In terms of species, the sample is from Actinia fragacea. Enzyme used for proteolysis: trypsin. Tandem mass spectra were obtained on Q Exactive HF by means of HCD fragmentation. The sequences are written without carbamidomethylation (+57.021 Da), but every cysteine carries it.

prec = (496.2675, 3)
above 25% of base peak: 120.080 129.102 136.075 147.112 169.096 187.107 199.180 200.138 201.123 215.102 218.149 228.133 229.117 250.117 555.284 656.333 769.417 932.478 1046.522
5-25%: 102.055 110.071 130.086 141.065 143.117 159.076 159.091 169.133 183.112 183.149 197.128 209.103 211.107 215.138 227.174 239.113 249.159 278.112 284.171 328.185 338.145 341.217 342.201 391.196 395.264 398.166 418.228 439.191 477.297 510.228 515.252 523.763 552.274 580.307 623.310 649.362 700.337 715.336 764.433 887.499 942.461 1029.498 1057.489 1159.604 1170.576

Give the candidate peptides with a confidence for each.
1) VDLLNYITHAEAK: 99%

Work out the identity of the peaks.
imm(E) 102.055
imm(H) 110.071
y1-H2O 129.102
y1-NH3 130.086
imm(Y) 136.075
y1 147.112
a2 187.107
IT-H2O internal 197.128
LL-CO internal 199.180
y2-H2O 200.138
y2-NH3 201.123
HA internal 209.103
b2 215.102
IT internal 215.138
y2 218.149
LL internal 227.174
LN internal 228.133
DL internal 229.117
TH internal 239.113
NY-CO internal 250.117
NY internal 278.112
b3 328.185
HAE internal 338.145
LLN internal 341.217
DLL internal 342.201
LNY internal 391.196
y4 418.228
THAE internal 439.191
y9-NH3++ 515.252
y9++ 523.763
y5 555.284
y10++ 580.307
y6 656.333
y7 769.417
y8 932.478
y9-NH3 1029.498
y9 1046.522
y10 1159.604